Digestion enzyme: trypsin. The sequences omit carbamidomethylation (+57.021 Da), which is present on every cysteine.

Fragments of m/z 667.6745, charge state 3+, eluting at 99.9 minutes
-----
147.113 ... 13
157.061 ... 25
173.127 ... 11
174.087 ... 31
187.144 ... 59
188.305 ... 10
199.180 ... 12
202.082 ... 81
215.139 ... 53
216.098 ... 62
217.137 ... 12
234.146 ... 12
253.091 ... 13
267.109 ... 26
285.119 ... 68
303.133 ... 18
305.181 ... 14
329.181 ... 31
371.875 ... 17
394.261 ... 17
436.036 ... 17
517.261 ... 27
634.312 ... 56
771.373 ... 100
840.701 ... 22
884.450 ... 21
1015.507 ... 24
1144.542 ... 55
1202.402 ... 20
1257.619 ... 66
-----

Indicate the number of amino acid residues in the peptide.
It contains 18 residues.

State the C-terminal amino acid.
Lysine, symbol K.

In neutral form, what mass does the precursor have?
Multiplying (m/z − 1.00728) by 3 gives a neutral mass of 2000.002 Da.

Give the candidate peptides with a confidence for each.
  NSTLSQIIEMIHNAQSSK - almost certain

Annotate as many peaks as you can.
mz,ion
771.373,y7
202.082,b2
285.119,b3-H2O
1257.619,y11
216.098,internal-SQ
187.144,internal-TL-CO
634.312,y6
1144.542,y10
215.139,internal-TL
174.087,a2
329.181,internal-LSQ
1015.507,y9
884.450,y8
303.133,b3
147.113,y1
234.146,y2

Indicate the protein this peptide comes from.
Copper-transporting ATPase (copA, O08462, Helicobacter pylori), residues 317 to 334; it is shared, with other genes numbering 16.

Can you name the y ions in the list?
y1, y2, y6, y7, y8, y9, y10 and y11.

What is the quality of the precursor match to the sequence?
m/z calculated: 667.6738. Resulting error: +1.0 ppm.

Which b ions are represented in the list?
b2 and b3.